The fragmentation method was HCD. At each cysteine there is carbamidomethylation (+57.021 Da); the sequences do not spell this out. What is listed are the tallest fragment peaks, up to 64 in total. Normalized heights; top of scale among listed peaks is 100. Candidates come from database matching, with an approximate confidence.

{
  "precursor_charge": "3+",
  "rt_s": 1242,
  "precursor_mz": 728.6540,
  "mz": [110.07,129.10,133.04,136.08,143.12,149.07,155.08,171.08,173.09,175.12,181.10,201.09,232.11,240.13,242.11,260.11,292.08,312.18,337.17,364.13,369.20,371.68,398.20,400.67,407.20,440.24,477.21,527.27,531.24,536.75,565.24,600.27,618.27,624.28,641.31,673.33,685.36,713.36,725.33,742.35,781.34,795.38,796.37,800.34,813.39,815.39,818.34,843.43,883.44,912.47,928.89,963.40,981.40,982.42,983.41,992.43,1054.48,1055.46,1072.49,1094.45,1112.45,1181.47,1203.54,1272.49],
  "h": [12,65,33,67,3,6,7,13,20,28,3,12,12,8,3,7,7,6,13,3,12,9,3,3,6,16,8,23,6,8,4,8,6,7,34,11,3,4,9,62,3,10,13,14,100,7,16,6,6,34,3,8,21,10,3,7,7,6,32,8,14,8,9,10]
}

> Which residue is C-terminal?
R (arginine).

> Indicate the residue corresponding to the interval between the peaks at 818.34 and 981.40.
Subtraction gives 163.06, which matches the residue mass of tyrosine (Y) (163.06).

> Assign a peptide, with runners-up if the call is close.
AEKSDEGTYMCVATNSAGHR
How sure: 0.99
Close rivals: none in contention

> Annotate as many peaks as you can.
y1 at 175.12, y2 at 312.18, y3 at 369.20, y4 at 440.24, y5 at 527.27, y6 at 641.31, y7 at 742.35, y7(2+) at 371.68, y8 at 813.39, y8(2+) at 407.20, y9 at 912.47, y10 at 1072.49, y10(2+) at 536.75, y11 at 1203.54, y18(2+) at 992.43, b2 at 201.09, b5 at 531.24, b8 at 818.34, b9 at 981.40, b10 at 1112.45, b11 at 1272.49, y6-17 at 624.28, y7-17 at 725.33, y8-18 at 795.38, y8-17 at 796.37, y10-18 at 1054.48, y10-17 at 1055.46, b4-18 at 398.20, b8-18 at 800.34, b8-18(2+) at 400.67, b9-18 at 963.40, b10-18 at 1094.45, a2 at 173.09, int CV-28 at 232.11, int CV at 260.11, int MC at 292.08, imm H at 110.07, imm C(cam) at 133.04, imm Y at 136.08

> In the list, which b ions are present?
b2, b5, b8, b9, b10 and b11.

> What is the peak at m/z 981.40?
You are looking at b9 at m/z 981.40, which corresponds to the first 9 residues (AEKSDEGTY), charge 1+.

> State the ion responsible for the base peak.
m/z 813.39 is due to y8, that is, the last 8 residues (ATNSAGHR), charge 1+.

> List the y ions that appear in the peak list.
y1, y2, y3, y4, y5, y6, y7, y8, y9, y10, y11 and y18.